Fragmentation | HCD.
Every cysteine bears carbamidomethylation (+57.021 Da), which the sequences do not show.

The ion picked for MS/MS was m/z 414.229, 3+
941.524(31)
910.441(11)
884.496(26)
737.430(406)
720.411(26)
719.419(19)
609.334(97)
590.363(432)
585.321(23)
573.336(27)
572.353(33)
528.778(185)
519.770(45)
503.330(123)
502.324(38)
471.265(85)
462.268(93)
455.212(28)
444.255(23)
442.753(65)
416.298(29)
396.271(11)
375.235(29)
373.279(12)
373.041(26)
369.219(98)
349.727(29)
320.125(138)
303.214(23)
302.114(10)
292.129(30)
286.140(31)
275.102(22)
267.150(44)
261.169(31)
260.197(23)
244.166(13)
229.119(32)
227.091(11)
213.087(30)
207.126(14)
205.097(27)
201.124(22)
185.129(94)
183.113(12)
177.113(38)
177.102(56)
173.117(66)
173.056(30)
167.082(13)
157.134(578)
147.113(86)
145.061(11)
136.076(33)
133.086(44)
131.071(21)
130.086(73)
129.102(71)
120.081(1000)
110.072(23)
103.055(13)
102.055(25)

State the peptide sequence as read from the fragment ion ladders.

The precursor ion (m/z 414.229, charge 3+) has a neutral mass of 1239.665 Da.

y ladder (C-terminus first), start = water + proton (19.018):
y1 147.113: +128.095 = K
y2 303.214: +156.101 = R
y3 416.298: +113.084 = L/I
y4 503.330: +87.032 = S
y5 590.363: +87.033 = S
y6 737.430: +147.067 = F
y7 884.496: +147.066 = F
y8 941.524: +57.028 = G
Spacing between the final y ion and MH+: 299.15 = a gap that fits L/I + W (order open)

So far the sequence reads <gap 299.15>GFFSSLRK, with masses in place of the unread parts. I and L are not distinguished.

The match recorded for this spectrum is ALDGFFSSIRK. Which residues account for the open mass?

ALD accounts for the 299.15 gap (calc. 299.148).
Peptide mass: 1239.661 Da (calculated).

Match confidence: 99%
Fragment annotation:
- imm F, 120.081
- a2, 157.134
- y5, 590.363
- y6, 737.430
- y9 2+, 528.778
- DGF internal, 320.125
- y4, 503.330
- y6 2+, 369.219
- b2, 185.129
- y1, 147.113
- y8 2+, 471.265
- y1-NH3, 130.086
- y1-H2O, 129.102
- y7 2+, 442.753
- GF-CO internal, 177.102
- y9-H2O 2+, 519.770
- y5-H2O, 572.353
- LD internal, 229.119
- LDG internal, 286.140
- y8, 941.524
- DG internal, 173.056
- y3, 416.298
- GF internal, 205.097
- y5-NH3, 573.336
- y6-NH3, 720.411
- y7, 884.496
- y2, 303.214
- SSIR internal, 444.255
- y10 2+, 585.321
- SI internal, 201.124
- y6-H2O, 719.419
- SI-H2O internal, 183.113
- DG-CO internal, 145.061